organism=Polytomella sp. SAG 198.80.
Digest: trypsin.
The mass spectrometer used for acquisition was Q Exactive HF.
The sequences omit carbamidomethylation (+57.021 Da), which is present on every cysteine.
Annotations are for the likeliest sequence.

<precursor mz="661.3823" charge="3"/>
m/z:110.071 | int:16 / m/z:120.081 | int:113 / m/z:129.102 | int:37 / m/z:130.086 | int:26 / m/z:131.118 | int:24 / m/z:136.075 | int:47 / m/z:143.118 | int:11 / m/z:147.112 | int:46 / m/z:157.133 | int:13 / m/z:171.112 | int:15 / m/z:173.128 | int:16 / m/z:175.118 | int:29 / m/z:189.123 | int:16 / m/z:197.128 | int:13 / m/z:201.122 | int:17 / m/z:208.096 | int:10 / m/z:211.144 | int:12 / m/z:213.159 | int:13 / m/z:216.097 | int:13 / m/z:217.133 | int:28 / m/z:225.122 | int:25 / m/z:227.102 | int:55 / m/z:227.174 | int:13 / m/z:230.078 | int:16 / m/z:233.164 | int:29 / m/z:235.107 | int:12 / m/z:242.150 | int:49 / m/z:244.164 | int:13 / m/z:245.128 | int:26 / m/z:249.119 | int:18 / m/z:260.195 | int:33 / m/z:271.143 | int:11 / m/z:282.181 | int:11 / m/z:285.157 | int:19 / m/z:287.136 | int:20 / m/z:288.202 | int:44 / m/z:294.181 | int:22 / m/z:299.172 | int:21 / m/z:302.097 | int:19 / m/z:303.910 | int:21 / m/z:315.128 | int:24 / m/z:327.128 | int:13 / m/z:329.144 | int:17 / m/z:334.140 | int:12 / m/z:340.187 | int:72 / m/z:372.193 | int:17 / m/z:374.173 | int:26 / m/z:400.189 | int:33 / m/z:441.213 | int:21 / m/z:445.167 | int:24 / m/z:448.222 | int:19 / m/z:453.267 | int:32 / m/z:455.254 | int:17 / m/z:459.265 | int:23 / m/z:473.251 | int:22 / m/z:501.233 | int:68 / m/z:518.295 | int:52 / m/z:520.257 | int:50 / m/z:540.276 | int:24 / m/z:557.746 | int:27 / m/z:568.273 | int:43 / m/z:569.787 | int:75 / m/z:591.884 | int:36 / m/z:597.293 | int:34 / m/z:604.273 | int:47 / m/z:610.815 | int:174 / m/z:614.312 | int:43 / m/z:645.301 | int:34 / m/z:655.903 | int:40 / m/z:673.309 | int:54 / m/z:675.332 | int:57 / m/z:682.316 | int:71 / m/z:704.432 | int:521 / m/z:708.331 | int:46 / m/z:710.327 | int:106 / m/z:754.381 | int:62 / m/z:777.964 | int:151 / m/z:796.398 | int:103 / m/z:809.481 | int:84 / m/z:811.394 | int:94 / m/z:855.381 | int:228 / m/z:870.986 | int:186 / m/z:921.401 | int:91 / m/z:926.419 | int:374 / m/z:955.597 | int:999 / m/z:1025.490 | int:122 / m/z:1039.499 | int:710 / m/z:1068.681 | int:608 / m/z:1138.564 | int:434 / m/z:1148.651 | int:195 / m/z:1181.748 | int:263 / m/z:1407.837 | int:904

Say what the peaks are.
y1 +K	147.112
y2 +I	260.195
y8	955.597
y9 +L	1068.681
y10 +I	1181.748
y11^2 +E	655.903
y12 +P	1407.837
y12^2	704.432
y13^2 +F	777.964
y15^2 +GE	870.986
b2 +IQ	242.150
b3 +G	299.172
y1-H2O	129.102
y1-NH3	130.086
b2-NH3	225.122
internal SL-CO	173.128
internal SL	201.122
internal LP	211.144
internal FP-CO	217.133
internal PE	227.102
internal IL	227.174
internal FP	245.128
internal QGE	315.128
internal GEF	334.140
internal PEI	340.187
internal EFP	374.173
internal PEIL	453.267
Imm-F	120.081

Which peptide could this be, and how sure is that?
IQGEFPEILPIRESLIK (confidence 99%)

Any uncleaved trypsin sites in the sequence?
The chain stayed uncut after R12, which makes 1.